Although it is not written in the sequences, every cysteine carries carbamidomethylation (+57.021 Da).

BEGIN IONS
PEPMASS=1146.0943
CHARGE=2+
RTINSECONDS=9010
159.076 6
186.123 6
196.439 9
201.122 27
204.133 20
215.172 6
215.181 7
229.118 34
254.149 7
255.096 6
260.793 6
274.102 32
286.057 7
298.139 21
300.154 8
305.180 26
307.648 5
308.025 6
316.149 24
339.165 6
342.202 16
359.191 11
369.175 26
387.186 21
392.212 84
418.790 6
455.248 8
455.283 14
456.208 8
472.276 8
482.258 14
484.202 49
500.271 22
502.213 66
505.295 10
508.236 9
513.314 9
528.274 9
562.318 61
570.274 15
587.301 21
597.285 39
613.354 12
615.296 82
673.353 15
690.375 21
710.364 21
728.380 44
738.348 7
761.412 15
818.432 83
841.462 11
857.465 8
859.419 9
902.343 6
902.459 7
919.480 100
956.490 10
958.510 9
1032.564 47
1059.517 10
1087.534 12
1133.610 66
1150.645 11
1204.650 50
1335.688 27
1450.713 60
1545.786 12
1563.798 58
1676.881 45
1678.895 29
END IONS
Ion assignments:
y2 +GK	204.133
y3 +T	305.180
y4 +S	392.212
y5 +I	505.295
y6 +G	562.318
y7 +Q	690.375
y8 +A	761.412
y9 +G	818.432
y10 +T	919.480
y11 +L	1032.564
y12 +T	1133.610
y13 +A	1204.650
y14 +M	1335.688
y15 +D	1450.713
y16 +L	1563.798
y17 +I	1676.881
b2 +DL	229.118
b3 +S	316.149
b4 +A	387.186
b5 +D	502.213
b6 +I	615.296
b7 +I	728.380
b8 +L	841.462
b9 +D	956.490
b10 +M	1087.534
y2-H2O	186.123
y7-NH3	673.353
y10-NH3	902.459
y16-H2O	1545.786
b3-H2O	298.139
b4-H2O	369.175
b5-H2O	484.202
b6-H2O	597.285
b7-H2O	710.364
a2	201.122
a4	359.191
a6	587.301
int(SA)	159.076
int(SAD)	274.102
int(ADI)	300.154
int(DII)	342.202
int(DIIL)	455.283
Peptide: DLSADIILDMATLTGAQGISTGK [99%]
Modifications: none; Precursor mass error: +0.6 ppm; Matched intensity: 84%; Protein match: Aminopeptidase like 1 (NPEPL1, A0A671YI76); Species: Sparus aurata; Order taken from the database: D1-L2, G22-K23

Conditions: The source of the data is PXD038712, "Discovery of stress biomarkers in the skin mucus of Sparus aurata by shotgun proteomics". The sample comes from Sparus aurata. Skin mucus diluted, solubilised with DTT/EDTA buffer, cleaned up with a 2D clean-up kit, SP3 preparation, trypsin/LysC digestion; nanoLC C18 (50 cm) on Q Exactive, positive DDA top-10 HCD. Sample details: material: skin mucus; treatment: hypoxia. The protease used was trypsin. The data come from Q Exactive.